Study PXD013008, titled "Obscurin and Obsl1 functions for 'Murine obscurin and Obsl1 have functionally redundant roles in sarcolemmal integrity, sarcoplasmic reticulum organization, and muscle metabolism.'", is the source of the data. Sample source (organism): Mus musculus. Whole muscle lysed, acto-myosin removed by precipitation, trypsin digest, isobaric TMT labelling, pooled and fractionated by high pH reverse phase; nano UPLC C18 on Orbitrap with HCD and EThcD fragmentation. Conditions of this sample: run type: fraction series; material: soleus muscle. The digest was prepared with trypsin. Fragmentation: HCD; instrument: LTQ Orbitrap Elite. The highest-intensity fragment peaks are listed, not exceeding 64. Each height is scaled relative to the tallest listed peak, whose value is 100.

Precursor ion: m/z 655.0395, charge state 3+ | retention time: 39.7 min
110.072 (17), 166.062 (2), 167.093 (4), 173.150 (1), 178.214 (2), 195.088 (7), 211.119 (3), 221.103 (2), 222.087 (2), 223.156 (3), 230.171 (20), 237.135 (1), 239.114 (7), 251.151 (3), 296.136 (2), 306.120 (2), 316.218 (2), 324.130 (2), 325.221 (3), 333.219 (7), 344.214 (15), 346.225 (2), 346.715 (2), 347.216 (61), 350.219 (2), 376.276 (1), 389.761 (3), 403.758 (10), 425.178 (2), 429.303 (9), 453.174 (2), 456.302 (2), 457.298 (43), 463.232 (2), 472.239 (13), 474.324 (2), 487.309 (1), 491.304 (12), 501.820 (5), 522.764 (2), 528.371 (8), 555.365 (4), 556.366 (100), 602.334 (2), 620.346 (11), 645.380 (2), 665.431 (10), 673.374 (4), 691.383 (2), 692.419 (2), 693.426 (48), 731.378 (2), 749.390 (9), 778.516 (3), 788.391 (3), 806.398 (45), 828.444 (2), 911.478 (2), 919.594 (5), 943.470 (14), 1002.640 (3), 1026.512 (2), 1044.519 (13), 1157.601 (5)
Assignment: (tmt)-NLVHIITHGEEK(tmt)D (prob. 0.99)
Modifications: a TMT 6/10/11-plex tag on the N-terminus and a TMT 6/10/11-plex tag on K12
Molecular formula: C81[13C]8H145N21[15N]2O26
Calculated monoisotopic mass: 1962.0940 Da
Precursor mass error: +1.3 ppm
Matched intensity: 84%
Bond coverage: 10 of 12
Measured neutral mass: 1962.097 Da
Peak assignments:
mz,ion
110.072,Imm-H
167.093,int HG-CO
195.088,int HG
211.119,int TH-CO
221.103,int TH-H2O
223.156,int HI-CO
230.171,intact tag
237.135,int VH
239.114,int TH
251.151,int HI
296.136,int THG
306.120,int HGE-H2O
316.218,a1
324.130,int HGE
344.214,b1
347.216,b4²⁺
350.219,int LVH
403.758,b5²⁺
425.178,int THGE
429.303,a2
453.174,int HGEE
457.298,b2
463.232,y6-H2O²⁺
472.239,y6²⁺
487.309,int EK(tmt)
491.304,y2
501.820,b7-H2O²⁺
522.764,y7²⁺
528.371,a3
556.366,b3
602.334,y3-H2O
620.346,y3
665.431,a4
673.374,int GEEK(tmt)
693.426,b4
731.378,y4-H2O
749.390,y4
919.594,b6
943.470,y6
1002.640,b7-H2O
1026.512,y7-H2O
1044.519,y7
1157.601,y8